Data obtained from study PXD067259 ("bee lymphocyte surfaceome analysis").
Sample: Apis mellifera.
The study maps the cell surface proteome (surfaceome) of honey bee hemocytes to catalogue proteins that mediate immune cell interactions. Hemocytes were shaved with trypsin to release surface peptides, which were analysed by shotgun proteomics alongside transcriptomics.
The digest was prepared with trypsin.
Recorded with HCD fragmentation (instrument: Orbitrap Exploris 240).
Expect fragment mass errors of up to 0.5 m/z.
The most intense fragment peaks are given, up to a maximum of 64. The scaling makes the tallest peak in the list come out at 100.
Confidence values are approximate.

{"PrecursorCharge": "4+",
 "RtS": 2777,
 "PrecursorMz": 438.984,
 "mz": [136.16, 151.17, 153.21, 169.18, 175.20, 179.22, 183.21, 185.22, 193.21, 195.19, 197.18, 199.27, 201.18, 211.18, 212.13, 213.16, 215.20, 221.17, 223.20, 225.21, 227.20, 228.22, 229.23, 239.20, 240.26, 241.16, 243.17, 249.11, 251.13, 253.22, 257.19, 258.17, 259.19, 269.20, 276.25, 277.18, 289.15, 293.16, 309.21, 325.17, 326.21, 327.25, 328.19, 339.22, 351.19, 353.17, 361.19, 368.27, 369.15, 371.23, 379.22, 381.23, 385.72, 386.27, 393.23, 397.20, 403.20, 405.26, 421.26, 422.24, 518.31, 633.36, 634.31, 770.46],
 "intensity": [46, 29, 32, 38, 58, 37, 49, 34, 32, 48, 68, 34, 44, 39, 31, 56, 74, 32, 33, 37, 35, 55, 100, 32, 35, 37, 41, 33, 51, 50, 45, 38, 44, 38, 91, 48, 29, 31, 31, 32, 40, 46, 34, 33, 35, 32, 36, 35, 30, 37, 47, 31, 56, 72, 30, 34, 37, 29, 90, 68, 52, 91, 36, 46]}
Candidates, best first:
* KQELEEILHDLETR, probability 99%
Mods: none
Elemental formula: C75H125N21O27
Calculated mass: 1751.9054 Da
Matched intensity: 23%
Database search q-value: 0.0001
Observed mass: 1751.907 Da
Order not fixed by the main ion series: K1-Q2, L4-L8
Marked peaks:
* 175.20 = y1
* 229.23 = a2
* 257.19 = b2
* 276.25 = y2
* 289.15 = y7-H2O^3+
* 386.27 = b3
* 405.26 = y3
* 518.31 = y4
* 633.36 = y5
* 634.31 = y5 13C
* 770.46 = y6